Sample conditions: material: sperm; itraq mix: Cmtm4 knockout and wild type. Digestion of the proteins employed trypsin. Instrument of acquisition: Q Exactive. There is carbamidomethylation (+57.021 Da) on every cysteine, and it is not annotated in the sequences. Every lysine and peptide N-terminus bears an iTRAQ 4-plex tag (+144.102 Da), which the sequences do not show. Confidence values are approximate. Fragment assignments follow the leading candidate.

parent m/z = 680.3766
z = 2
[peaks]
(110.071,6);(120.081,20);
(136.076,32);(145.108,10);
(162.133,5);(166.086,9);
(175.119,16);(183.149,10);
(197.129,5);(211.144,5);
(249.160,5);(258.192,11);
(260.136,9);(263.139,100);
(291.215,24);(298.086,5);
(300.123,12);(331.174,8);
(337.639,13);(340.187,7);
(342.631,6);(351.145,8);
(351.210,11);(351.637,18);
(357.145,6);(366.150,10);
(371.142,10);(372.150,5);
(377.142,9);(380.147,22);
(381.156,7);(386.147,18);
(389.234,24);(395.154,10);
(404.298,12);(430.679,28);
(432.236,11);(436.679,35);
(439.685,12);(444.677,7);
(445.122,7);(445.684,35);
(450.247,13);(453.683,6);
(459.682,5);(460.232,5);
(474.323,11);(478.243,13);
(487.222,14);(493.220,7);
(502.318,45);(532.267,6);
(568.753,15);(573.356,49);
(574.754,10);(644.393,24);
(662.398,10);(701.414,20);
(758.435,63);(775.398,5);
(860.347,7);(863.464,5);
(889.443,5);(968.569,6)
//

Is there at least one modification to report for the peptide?
No.

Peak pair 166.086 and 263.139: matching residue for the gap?
A gap of 97.053 fits proline (P), residue mass 97.053.

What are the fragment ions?
166.086 y1
263.139 y2
258.192 b1
389.234 b2
502.318 b3
573.356 b4
644.393 b5
701.414 b6
758.435 b7
968.569 b9
474.323 a3
340.187 int. PLE
120.081 immonium F
145.108 cleaved tag

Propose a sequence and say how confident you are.
LMLAAGGPLEPF
How sure: 99%
Could also be: -